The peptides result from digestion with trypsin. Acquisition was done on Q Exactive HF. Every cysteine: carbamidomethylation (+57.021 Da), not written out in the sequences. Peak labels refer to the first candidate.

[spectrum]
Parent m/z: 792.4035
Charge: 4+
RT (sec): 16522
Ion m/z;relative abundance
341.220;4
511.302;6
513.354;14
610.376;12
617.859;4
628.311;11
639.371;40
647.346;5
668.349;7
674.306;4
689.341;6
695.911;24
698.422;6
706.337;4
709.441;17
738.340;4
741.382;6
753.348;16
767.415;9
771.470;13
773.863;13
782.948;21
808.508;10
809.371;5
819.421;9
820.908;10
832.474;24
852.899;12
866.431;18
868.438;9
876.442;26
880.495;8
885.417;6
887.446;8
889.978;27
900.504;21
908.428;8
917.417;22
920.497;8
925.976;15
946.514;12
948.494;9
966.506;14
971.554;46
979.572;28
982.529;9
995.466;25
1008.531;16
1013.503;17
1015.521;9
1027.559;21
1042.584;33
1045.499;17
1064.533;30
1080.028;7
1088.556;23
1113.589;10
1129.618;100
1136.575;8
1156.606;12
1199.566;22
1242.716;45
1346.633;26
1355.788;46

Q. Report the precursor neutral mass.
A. 3165.585 Da [(m/z − 1.00728) × 4].

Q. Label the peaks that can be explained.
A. 753.348 = y(6); 866.431 = y(7) +I; 1013.503 = y(8) +F; 1199.566 = y(10) +AD; 1346.633 = y(11) +F; 738.340 = y(12)(2+) +E; 773.863 = y(13)(2+) +A; 809.371 = y(14)(2+) +A; 852.899 = y(15)(2+) +S; 917.417 = y(16)(2+) +E; 995.466 = y(18)(2+) +GV; 511.302 = b(4); 610.376 = b(5) +V; 709.441 = b(6) +V; 808.508 = b(7) +V; 979.572 = b(10) +GGG; 617.859 = b(13)(2+) +PTG; 1064.533 = y(9)-CH4SO; 885.417 = y(16)-CH4SO(2+)

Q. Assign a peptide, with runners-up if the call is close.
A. {"LLHFVVVGGGPTGVESAAEFADFIKEDM(ox)SK": "firm"}